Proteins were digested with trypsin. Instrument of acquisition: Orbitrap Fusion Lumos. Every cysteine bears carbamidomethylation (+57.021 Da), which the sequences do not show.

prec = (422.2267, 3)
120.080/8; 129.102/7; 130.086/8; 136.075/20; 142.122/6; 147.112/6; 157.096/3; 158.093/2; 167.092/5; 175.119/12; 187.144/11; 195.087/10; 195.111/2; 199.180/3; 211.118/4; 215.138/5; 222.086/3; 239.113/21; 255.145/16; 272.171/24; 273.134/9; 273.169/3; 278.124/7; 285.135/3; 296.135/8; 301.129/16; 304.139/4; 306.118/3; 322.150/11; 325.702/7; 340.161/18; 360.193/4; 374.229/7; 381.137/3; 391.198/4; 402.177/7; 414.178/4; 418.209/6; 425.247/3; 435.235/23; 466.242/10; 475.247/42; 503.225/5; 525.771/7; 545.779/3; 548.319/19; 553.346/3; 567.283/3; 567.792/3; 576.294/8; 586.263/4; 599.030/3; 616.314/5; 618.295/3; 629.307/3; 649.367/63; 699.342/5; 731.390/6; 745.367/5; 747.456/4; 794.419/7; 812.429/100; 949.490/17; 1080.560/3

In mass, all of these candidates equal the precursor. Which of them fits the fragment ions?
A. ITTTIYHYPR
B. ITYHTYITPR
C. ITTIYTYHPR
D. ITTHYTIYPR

The answer is D, ITTHYTIYPR. Number of matched b and y ions: 9 for A, 8 for B, 8 for C and 13 for D.

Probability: 99%
Assignments:
136.08: immonium Y
158.09: y(1)-NH3
175.12: y(1)
187.14: a(2)
211.12: internal TH-CO
215.14: b(2)
239.11: internal TH
255.15: y(2)-NH3
272.17: y(2)
273.13: internal HY-CO
301.13: internal HY
322.15: internal TTH-H2O
340.16: internal TTH
402.18: internal THY
418.21: y(3)-NH3
435.24: y(3)
466.24: y(7)-H2O²⁺
475.25: y(7)²⁺
503.23: internal TTHY
525.77: y(8)²⁺
545.78: b(9)²⁺
548.32: y(4)
567.28: y(9)-H2O²⁺
576.29: y(9)²⁺
616.31: b(5)
649.37: y(5)
699.34: b(6)-H2O
794.42: y(6)-H2O
812.43: y(6)
949.49: y(7)